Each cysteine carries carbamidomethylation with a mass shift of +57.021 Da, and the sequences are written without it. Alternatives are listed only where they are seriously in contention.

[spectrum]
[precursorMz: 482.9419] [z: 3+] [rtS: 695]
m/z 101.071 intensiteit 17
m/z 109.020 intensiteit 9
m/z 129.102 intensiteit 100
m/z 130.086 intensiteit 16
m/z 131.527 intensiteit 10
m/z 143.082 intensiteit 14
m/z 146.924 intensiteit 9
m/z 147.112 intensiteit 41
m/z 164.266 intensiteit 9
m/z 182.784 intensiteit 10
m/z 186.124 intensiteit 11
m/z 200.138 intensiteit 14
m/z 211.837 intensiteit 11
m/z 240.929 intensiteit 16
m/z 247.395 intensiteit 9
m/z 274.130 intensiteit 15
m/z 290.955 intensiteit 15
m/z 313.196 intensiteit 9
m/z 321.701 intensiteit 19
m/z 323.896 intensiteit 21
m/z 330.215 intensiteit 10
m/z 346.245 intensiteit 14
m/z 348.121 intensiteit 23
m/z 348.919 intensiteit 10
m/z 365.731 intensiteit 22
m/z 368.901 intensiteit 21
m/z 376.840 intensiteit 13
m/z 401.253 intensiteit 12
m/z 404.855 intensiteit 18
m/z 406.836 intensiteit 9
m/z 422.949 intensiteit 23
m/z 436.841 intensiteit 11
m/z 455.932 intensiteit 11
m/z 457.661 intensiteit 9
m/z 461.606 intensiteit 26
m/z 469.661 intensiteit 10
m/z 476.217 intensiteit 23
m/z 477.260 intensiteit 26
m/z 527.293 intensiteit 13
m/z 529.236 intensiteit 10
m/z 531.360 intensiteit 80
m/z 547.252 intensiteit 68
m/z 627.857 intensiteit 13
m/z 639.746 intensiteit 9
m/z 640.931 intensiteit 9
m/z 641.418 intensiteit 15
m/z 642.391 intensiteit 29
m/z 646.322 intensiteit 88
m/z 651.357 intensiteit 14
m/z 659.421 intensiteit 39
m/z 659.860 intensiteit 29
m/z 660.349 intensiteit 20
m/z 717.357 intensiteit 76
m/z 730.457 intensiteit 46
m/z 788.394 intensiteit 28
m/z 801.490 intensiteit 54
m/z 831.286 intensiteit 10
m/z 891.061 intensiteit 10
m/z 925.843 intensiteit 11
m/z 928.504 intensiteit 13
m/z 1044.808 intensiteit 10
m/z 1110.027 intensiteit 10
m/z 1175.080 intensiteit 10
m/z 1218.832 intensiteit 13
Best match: KAM[+15.9949]EAVAAQGKAKK
Reliability: 99%
Modifications: oxidation on M3
Monoisotopic mass: 1445.8024 Da
Precursor error: +1.0 ppm
Bond coverage: 10 of 13
What each peak is: 101.07 [Imm-Q]; 129.10 [y1-H2O]; 130.09 [y1-NH3]; 143.08 [internal-AA]; 147.11 [y1]; 186.12 [internal-GK]; 200.14 [b2]; 274.13 [b5²⁺]; 321.70 [y6-NH3²⁺]; 330.22 [y6²⁺]; 346.25 [y3]; 348.12 [internal-AM[+15.9949]E]; 365.73 [y7²⁺]; 401.25 [y8²⁺]; 461.61 [precursor-CH4SO³⁺]; 476.22 [b4]; 477.26 [precursor-NH3³⁺]; 529.24 [b5-H2O]; 531.36 [y5]; 547.25 [b5]; 627.86 [y13-CH4SO²⁺]; 642.39 [y6-NH3]; 646.32 [b6]; 659.42 [y6]; 659.86 [y13²⁺]; 717.36 [b7]; 730.46 [y7]; 788.39 [b8]; 801.49 [y8]

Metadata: The sample was taken from Homo sapiens. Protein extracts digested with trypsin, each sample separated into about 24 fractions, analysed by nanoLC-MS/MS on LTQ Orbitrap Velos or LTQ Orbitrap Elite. Enzymatic digestion was performed using trypsin. MS/MS fragmentation: HCD.